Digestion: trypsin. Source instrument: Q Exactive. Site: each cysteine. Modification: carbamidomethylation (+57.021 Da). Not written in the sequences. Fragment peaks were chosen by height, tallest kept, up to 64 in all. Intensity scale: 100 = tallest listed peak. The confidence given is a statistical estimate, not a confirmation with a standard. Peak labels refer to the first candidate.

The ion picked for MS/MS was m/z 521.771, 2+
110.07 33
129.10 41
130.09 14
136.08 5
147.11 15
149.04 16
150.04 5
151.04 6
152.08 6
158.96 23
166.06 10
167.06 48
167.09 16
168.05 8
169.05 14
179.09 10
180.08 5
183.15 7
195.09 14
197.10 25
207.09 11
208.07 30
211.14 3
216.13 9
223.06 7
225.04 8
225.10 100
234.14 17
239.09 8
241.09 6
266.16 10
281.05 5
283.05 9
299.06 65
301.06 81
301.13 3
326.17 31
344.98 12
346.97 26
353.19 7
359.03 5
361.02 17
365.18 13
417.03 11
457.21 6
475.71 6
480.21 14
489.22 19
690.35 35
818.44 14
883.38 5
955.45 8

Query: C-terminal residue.
That is lysine (K).

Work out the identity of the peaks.
147.11 [y1 +K], 234.14 [y2 +S], 365.18 [y3 +M], 480.21 [y4 +D], 690.35 [y6 +PL], 818.44 [y7 +K], 225.10 [b2 +SH], 353.19 [b3 +K], 129.10 [y1-H2O], 130.09 [y1-NH3], 216.13 [y2-H2O], 207.09 [b2-H2O], 197.10 [a2], 326.17 [int(PLD)], 457.21 [int(PLDM)], 110.07 [imm(H)]

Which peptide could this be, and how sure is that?
1. SHKPLDMSK (99%)

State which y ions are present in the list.
y1, y2, y3, y4, y6 and y7.

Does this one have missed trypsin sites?
No missed sites.

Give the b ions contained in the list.
b2 and b3.

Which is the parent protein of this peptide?
Complement C4-A (C4a, A0AAQ4VMX2), residues 613 to 621; number of other genes with the same peptide: 5.